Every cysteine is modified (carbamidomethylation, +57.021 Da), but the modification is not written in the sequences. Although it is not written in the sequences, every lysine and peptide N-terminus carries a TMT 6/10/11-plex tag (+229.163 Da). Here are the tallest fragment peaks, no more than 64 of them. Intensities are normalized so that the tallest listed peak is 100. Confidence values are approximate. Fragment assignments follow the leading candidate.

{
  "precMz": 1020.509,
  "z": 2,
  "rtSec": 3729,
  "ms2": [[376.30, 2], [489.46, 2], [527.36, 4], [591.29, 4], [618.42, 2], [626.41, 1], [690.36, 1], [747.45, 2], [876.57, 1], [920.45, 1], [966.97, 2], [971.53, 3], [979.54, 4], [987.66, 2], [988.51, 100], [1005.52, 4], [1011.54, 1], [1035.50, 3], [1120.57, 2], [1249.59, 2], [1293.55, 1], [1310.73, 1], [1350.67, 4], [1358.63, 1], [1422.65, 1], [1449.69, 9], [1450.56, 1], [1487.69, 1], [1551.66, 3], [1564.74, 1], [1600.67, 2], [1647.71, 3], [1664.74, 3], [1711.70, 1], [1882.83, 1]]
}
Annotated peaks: 376.30 is y1; 489.46 is y2; 618.42 is y3; 747.45 is y4; 876.57 is y5; 1005.52 is y6; 1120.57 is y7; 1350.67 is y9; 1449.69 is y10; 591.29 is b3; 690.36 is b4; 920.45 is b6; 1035.50 is b7; 1293.55 is b9; 1422.65 is b10; 1551.66 is b11; 1664.74 is b12; 988.51 is y6-NH3; 1647.71 is b12-NH3; 1450.56 is y10+i
Candidate: VM[Oxidation]DVTEDEEEEIK
Posterior probability: 99%
Modifications: oxidation on M2; Formula: C80[13C]8H144N16[15N]2O34S; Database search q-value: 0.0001; Observed mass: 2039.003 Da

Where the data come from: This one is from Homo sapiens. Conditions of this sample: run type: fraction series; strain: Jurkat; material: cells; health: T-cell acute lymphoblastic leukemia cell line; time: 4 hours; tmt channels: vehicle (DMSO) x3, ALV1 1 µM, ALV2 1 µM; fraction: 3. The peptides come from proteins digested with trypsin. The mass spectrometer used was Orbitrap Fusion Lumos, with CID as the fragmentation method. Low-resolution MS/MS; allow 0.5 m/z on fragment masses.